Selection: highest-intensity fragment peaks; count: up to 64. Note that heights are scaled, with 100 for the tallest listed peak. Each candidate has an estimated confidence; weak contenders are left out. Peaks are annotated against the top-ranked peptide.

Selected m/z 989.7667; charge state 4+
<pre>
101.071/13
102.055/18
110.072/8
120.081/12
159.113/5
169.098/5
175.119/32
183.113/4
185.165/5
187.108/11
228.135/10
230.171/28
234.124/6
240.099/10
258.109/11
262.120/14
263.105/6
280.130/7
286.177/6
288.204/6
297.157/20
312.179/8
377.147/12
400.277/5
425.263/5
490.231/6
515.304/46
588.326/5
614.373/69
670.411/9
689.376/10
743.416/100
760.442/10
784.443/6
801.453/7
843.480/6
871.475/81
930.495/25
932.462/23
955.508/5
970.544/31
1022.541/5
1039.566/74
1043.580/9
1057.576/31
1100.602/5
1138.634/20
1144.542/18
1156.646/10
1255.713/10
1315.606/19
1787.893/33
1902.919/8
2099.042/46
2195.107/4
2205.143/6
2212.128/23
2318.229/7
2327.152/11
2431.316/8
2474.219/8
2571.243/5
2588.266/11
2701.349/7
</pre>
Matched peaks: 101.071 is Imm-Q, 102.055 is Imm-E, 110.072 is Imm-H, 120.081 is Imm-F, 159.113 is internal VS-CO, 169.098 is internal VS-H2O, 175.119 is y1, 187.108 is internal VS, 228.135 is internal QV, 230.171 is tag ion, 234.124 is internal NF-CO, 240.099 is internal EQ-H2O, 258.109 is internal EQ, 262.120 is internal NF, 263.105 is internal FD, 286.177 is internal VSV, 312.179 is y2, 377.147 is internal NFD, 400.277 is b2, 425.263 is y3, 490.231 is internal INFD, 515.304 is b3, 588.326 is y4, 614.373 is b4, 689.376 is y5, 743.416 is b5, 784.443 is internal PVDK(tmt)D, 843.480 is a6, 871.475 is b6, 932.462 is y7, 970.544 is b7, 1039.566 is b8-H2O, 1057.576 is b8, 1138.634 is b9-H2O, 1144.542 is y9, 1156.646 is b9, 1255.713 is b10, 1315.606 is y11, 1787.893 is y13, 1902.919 is y14, 2099.042 is y16, 2195.107 is y17-NH3, 2212.128 is y17, 2327.152 is y18, 2474.219 is y19, 2571.243 is y20-NH3, 2588.266 is y20, 2701.349 is y21
First choice: (tmt)-GIDVEQVSVVINFDLPVDK(tmt)DGNPDNETYLHR (confident)
Modified residues: a TMT 6/10/11-plex tag on the N-terminus and a TMT 6/10/11-plex tag on K19; Formula: C169[13C]8H277N43[15N]2O57; Matched intensity: 87%; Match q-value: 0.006; Observed mass: 3955.038 Da

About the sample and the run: Biological source: Homo sapiens. Experimental condition: strain: iPSC line with NKX2-1 GFP and SFTPC tdTomato reporters; material: iPSC-derived alveolar epithelial type 2 cells; genotype: doxycycline-inducible KRAS G12D in AAVS1; extract: whole proteome; tmt mix: doxycycline vs vehicle. The proteins were cleaved with trypsin. The instrument in this experiment was Q Exactive HF-X. Peaks come from MaxQuant's processed lists, in which most multiply charged fragments are given as 1+.